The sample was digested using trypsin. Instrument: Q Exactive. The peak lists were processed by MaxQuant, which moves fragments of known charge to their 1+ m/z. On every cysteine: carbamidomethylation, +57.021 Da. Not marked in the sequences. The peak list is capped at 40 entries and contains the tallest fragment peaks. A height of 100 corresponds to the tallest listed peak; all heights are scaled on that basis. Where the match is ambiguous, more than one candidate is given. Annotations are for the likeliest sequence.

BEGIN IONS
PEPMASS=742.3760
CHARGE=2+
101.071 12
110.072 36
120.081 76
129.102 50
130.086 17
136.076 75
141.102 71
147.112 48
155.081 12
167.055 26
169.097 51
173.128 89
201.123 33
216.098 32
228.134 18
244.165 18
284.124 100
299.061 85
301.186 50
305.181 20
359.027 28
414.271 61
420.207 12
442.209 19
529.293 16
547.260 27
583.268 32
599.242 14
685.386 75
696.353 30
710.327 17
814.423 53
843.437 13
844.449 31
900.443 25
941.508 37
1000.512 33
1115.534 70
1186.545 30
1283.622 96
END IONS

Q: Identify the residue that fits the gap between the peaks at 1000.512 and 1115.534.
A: The peaks are 115.022 apart, matching aspartate (D) with residue mass 115.027.

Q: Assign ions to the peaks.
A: 147.11 (y(1) +K), 244.17 (y(2) +P), 301.19 (y(3) +G), 414.27 (y(4) +I), 529.29 (y(5) +D), 685.39 (y(7) +GV), 814.42 (y(8) +E), 1000.51 (y(9) +W), 1115.53 (y(10) +D), 1283.62 (y(12) +PA), 201.12 (b(2) +SI), 129.10 (y(1)-H2O), 130.09 (y(1)-NH3), 173.13 (a(2)), 141.10 (internal PA-CO), 155.08 (internal GP), 169.10 (internal PA), 284.12 (internal PAD), 599.24 (internal PADWE)

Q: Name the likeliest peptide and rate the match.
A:
* SIPADWEGVDIGPK (confidence 0.99)

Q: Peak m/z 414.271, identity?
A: The peak at m/z 414.271 comes from y(4), that is, the last 4 residues (IGPK), charge 1+.